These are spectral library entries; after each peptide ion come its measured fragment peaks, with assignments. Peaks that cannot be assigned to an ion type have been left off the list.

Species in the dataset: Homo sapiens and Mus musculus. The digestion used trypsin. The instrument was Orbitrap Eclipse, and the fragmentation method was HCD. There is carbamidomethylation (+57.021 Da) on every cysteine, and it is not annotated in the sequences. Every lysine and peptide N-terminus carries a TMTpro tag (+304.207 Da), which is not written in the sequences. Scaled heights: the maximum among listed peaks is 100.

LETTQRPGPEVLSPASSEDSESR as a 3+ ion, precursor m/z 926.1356
<peaks>
158.092 -> 14 (y1-NH3)
169.097 -> 8 (internal PA)
175.119 -> 30 (y1)
185.092 -> 8 (internal SP)
217.082 -> 9 (internal SE)
227.102 -> 8 (internal PE)
245.124 -> 21 (y2-NH3)
256.129 -> 10 (internal SPA)
262.151 -> 67 (y2)
326.171 -> 11 (internal PEV)
381.177 -> 18 (internal PGPE)
418.298 -> 13 (b1)
460.214 -> 10 (y4-H2O)
478.225 -> 100 (y4)
480.245 -> 11 (internal PGPEV)
547.341 -> 11 (b2)
587.231 -> 11 (internal PASSED)
593.252 -> 18 (y5)
648.388 -> 8 (b3)
707.385 -> 16 (b10²⁺)
749.435 -> 10 (b4)
756.918 -> 10 (b11²⁺)
809.327 -> 9 (y7)
856.976 -> 9 (b13²⁺)
896.356 -> 11 (y8)
1016.567 -> 14 (b6-NH3)
1064.447 -> 39 (y10)
1115.529 -> 14 (y21²⁺)
1151.477 -> 27 (y11)
1264.560 -> 19 (y12)
1363.629 -> 19 (y13)
1589.721 -> 12 (y15)
1646.744 -> 10 (y16)
1725.786 -> 8 (y17-H2O)
1743.796 -> 45 (y17)
</peaks>
Estimated probability: 0.99

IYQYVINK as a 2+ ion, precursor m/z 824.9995
<peaks>
136.076 -> 29 (Y immonium)
292.129 -> 33 (internal YQ)
305.215 -> 95 (intact tag)
390.304 -> 71 (a1)
418.299 -> 100 (b1)
451.320 -> 67 (y1)
455.193 -> 22 (internal YQY)
548.337 -> 10 (y2-NH3)
553.367 -> 8 (a2)
554.260 -> 9 (internal YQYV)
565.363 -> 41 (y2)
581.362 -> 43 (b2)
678.447 -> 38 (y3)
681.425 -> 14 (a3)
709.420 -> 83 (b3)
777.516 -> 19 (y4)
844.489 -> 28 (a4)
872.484 -> 73 (b4)
940.579 -> 13 (y5)
943.557 -> 14 (a5)
971.552 -> 43 (b5)
1084.634 -> 11 (b6)
1198.678 -> 9 (b7)
1231.701 -> 14 (y7)
</peaks>
Estimated probability: 0.99

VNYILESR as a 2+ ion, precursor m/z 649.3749
<peaks>
136.076 -> 36 (Y immonium)
158.092 -> 23 (y1-NH3)
175.119 -> 72 (y1)
245.124 -> 20 (y2-NH3)
262.151 -> 100 (y2)
305.215 -> 30 (intact tag)
376.288 -> 16 (a1)
391.197 -> 27 (y3)
404.283 -> 26 (b1)
504.280 -> 19 (y4)
518.326 -> 38 (b2)
653.394 -> 17 (a3)
681.389 -> 64 (b3)
794.473 -> 32 (b4)
894.467 -> 19 (y7)
</peaks>
Estimated probability: 0.99

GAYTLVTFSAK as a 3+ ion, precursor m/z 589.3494
<peaks>
120.081 -> 31 (F immonium)
136.076 -> 11 (Y immonium)
183.113 -> 5 (internal VT-H2O)
201.123 -> 8 (internal VT)
221.129 -> 22 (internal TF-CO)
249.123 -> 4 (internal TF)
305.215 -> 10 (intact tag)
362.236 -> 9 (b1)
405.278 -> 6 (a2)
433.273 -> 33 (b2)
451.320 -> 51 (y1)
522.357 -> 41 (y2)
568.341 -> 8 (a3)
591.379 -> 4 (y3-H2O)
596.336 -> 47 (b3)
609.389 -> 52 (y3)
669.389 -> 8 (a4)
679.373 -> 58 (b4-H2O)
697.384 -> 100 (b4)
756.457 -> 13 (y4)
782.472 -> 9 (a5)
792.457 -> 13 (b5-H2O)
810.468 -> 54 (b5)
857.504 -> 10 (y5)
909.536 -> 9 (b6)
992.572 -> 9 (b7-H2O)
</peaks>
Estimated probability: 0.99